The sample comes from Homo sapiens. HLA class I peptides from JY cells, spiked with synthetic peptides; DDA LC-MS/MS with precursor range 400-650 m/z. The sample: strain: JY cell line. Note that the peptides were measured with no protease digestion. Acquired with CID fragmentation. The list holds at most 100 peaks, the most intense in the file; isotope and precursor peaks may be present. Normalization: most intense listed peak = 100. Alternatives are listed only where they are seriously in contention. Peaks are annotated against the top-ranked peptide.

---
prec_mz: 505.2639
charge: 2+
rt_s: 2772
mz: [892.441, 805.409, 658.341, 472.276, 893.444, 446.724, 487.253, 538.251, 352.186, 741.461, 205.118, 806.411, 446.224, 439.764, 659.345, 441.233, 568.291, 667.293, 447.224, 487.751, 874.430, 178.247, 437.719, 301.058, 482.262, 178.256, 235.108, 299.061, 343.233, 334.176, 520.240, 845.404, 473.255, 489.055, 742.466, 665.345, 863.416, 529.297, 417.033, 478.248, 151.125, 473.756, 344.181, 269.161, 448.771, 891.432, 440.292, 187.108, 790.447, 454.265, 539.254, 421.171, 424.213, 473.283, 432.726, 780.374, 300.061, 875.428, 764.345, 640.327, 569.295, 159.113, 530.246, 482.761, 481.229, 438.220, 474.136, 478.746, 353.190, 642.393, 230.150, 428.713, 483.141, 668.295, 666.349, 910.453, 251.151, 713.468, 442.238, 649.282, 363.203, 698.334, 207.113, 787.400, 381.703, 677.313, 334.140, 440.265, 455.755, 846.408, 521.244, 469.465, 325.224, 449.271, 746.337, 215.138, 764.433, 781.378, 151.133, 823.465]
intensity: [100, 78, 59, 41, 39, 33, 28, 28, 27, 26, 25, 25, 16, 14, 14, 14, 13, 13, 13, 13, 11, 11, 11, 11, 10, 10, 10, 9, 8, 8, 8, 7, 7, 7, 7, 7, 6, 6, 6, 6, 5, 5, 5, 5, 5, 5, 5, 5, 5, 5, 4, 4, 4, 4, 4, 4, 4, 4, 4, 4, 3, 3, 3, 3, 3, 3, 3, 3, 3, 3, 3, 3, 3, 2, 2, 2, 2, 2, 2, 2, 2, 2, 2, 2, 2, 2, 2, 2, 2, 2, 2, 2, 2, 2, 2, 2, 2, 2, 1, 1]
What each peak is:
* 205.12 = y(2) +SV
* 352.19 = y(3) +F
* 481.23 = y(4) +E
* 538.25 = y(5) +G
* 667.29 = y(6) +E
* 780.37 = y(7) +L
* 230.15 = b(2) +KT
* 343.23 = b(3) +L
* 472.28 = b(4) +E
* 529.30 = b(5) +G
* 658.34 = b(6) +E
* 805.41 = b(7) +F
* 892.44 = b(8) +S
* 446.72 = b(8)++
* 187.11 = y(2)-H2O
* 334.18 = y(3)-H2O
* 520.24 = y(5)-H2O
* 649.28 = y(6)-H2O
* 863.42 = y(8)-H2O
* 325.22 = b(3)-H2O
* 454.27 = b(4)-H2O
* 640.33 = b(6)-H2O
* 787.40 = b(7)-H2O
* 874.43 = b(8)-H2O
* 437.72 = b(8)-H2O++
* 207.11 = int. FS-CO
* 215.14 = int. TL
* 235.11 = int. FS
* 334.14 = int. GEF
* 344.18 = int. TLE
* 421.17 = int. GEFS
* 353.19 = y(3) 13C
* 438.22 = b(8)-H2O++ 13C
* 447.22 = b(8)++ 13C
* 473.28 = b(4) 13C
* 521.24 = y(5)-H2O 13C
* 539.25 = y(5) 13C
* 659.35 = b(6) 13C
* 668.30 = y(6) 13C
* 781.38 = y(7) 13C
* 806.41 = b(7) 13C
* 875.43 = b(8)-H2O 13C
* 893.44 = b(8) 13C
What it could be:
1. KTLEGEFSV, 99%
Elemental formula: C45H72N10O16
Share of listed intensity explained: 65%
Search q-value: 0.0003